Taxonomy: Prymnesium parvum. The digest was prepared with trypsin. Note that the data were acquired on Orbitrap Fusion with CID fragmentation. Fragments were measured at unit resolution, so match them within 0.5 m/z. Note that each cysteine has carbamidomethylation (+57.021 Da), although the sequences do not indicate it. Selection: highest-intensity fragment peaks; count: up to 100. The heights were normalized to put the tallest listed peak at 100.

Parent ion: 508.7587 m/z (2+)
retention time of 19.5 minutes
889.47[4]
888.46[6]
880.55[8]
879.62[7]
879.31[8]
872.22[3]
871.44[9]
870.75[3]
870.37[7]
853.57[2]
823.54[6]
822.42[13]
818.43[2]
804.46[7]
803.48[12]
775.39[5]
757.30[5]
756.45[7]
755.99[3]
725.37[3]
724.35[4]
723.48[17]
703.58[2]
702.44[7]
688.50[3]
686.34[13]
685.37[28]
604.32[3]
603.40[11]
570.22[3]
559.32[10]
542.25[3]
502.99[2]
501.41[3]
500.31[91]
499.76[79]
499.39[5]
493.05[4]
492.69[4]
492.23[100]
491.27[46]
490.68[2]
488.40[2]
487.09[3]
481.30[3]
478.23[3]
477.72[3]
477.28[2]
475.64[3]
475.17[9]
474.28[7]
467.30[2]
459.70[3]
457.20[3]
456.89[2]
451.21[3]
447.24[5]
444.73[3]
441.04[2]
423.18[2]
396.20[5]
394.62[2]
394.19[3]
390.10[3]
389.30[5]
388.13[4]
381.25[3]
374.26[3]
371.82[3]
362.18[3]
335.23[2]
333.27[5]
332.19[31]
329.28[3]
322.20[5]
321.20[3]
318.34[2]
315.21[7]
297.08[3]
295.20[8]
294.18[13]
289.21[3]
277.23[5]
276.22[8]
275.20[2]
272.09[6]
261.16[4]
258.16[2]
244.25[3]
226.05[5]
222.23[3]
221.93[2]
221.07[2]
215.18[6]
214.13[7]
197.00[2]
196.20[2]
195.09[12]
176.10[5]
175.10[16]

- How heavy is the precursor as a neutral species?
  Neutral mass = 2 × (m/z − 1.00728) = 1015.503 Da.

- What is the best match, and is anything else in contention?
  HGVYLDANK - 0.99

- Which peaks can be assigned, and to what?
  499.76: precursor-H2O++, 332.19: y3, 685.37: b6, 723.48: y6, 686.34: b6 M+1, 294.18: b3, 822.42: y7, 195.09: b2, 276.22: b3-H2O, 756.45: b7, 315.21: y3-NH3, 870.37: b8, 823.54: y7 M+1, 447.24: y4, 724.35: y6 M+1, 261.16: y2, 457.20: b4, 570.22: b5

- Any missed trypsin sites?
  The peptide contains none.

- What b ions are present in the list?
  b2, b3, b4, b5, b6, b7 and b8.

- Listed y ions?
  y2, y3, y4, y6 and y7.